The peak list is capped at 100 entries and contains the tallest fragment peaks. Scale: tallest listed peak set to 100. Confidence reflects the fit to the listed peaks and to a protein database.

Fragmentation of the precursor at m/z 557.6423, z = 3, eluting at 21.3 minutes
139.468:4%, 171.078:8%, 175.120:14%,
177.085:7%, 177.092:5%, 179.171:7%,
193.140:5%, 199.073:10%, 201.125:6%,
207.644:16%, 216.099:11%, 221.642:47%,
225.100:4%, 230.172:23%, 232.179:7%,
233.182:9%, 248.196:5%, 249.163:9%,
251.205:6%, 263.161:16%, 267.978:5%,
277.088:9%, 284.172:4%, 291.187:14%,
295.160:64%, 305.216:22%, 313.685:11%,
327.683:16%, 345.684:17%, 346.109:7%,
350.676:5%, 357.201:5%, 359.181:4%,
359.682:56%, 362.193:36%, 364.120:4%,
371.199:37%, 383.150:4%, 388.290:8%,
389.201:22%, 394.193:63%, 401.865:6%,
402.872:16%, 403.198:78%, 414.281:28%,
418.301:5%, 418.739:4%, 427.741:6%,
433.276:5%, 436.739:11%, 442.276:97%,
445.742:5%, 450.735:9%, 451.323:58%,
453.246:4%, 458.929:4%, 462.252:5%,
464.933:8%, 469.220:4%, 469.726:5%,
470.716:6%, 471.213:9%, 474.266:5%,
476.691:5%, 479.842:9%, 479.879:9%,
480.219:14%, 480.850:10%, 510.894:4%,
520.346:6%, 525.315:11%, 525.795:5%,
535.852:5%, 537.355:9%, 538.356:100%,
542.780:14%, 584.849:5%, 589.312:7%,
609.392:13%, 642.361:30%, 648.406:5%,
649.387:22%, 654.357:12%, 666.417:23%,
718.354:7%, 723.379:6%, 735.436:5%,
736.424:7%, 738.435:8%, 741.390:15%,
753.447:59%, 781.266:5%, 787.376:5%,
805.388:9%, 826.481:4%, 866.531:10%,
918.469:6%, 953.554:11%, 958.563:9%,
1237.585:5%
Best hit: [+304.2071]-HM[+15.9949]ESLSQSK[+304.2071]
Confidence: confident
PTMs: a TMTpro tag on the N-terminus, oxidation on M2 and a TMTpro tag on K9; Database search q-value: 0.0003; Residues whose order the peaks leave open: none
Explained peaks: y2 (538.356) | b1 (442.276) | b4^2 (403.198) | b2^2 (295.160) | b4-H2O^2 (394.193) | y4 (753.447) | y1 (451.323) | b3^2 (359.682) | b1^2 (221.642) | a1 (414.281) | y3 (666.417) | cleaved tag (305.216) | y3-NH3 (649.387) | b4-CH4SO (741.390) | b3-CH4SO (654.357) | b2-CH4SO (525.315) | internal-SQ (216.099) | y5 (866.531) | b4 (805.388) | internal-M[+15.9949]E (277.088) | b5-H2O^2 (450.735) | b3 (718.354) | y4-NH3 (736.424) | internal-M[+15.9949]ES-H2O (346.109) | b2 (589.312) | internal-SL (201.125) | b5 (918.469) | y2-H2O (520.346) | y3-H2O (648.406) | b3-H2O^2 (350.676) | y4-H2O (735.436) | b4-H2O (787.376) | internal-M[+15.9949]ES (364.120)

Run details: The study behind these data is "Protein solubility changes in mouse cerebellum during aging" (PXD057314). Sample from Mus musculus. Experimental condition: run type: fraction series; material: cerebellum; fraction: 64. Proteins were subjected to digestion with trypsin. How were the spectra acquired? On Orbitrap Exploris 480, using HCD.